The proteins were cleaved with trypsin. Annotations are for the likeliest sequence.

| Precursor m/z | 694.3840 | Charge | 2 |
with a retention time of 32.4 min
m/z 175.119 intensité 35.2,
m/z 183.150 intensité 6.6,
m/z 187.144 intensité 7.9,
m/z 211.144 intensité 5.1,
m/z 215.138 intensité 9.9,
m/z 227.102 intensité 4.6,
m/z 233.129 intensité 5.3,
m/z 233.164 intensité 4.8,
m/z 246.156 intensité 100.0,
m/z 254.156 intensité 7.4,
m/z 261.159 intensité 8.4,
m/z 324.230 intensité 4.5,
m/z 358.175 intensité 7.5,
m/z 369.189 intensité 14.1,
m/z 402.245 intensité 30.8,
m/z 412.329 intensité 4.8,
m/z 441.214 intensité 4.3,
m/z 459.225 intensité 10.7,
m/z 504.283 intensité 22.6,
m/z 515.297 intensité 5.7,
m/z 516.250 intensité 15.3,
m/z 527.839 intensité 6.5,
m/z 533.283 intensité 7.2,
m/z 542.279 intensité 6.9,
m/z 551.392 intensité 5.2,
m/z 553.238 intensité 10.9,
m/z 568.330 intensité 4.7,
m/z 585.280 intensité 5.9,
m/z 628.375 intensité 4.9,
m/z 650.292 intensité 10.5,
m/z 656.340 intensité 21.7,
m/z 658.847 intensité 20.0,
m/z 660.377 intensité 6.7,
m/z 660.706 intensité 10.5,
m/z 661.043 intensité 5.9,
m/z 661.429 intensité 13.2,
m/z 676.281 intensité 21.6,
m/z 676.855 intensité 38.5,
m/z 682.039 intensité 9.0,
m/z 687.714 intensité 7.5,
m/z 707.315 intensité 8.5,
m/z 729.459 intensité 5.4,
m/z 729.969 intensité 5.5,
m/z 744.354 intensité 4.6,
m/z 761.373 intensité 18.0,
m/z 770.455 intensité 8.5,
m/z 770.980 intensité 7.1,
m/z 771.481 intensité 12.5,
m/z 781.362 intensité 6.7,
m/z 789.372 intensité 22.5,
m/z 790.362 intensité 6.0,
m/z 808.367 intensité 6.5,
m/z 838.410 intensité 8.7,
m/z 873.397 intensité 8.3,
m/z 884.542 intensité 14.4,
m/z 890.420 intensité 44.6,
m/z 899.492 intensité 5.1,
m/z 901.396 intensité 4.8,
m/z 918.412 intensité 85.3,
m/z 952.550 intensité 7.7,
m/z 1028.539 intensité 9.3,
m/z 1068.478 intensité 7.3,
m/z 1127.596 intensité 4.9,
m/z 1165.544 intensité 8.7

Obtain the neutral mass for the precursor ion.
With 1.00728 as the proton mass, (m/z − 1.00728) × 2 = 1386.753 Da.

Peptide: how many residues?
The peptide has 13 residues.

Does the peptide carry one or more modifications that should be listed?
None to report.

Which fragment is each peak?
[(175.119, "y1"), (233.164, "a2"), (246.156, "y2"), (261.159, "b2"), (515.297, "y5"), (628.375, "y6"), (770.455, "y8"), (899.492, "y9"), (1028.539, "y10"), (1127.596, "y11")]

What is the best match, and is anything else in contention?
FLVEEAALPATAR - 0.99

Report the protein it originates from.
Espin (ESPN, M3Y614, Mustela putorius), residues 54 to 66.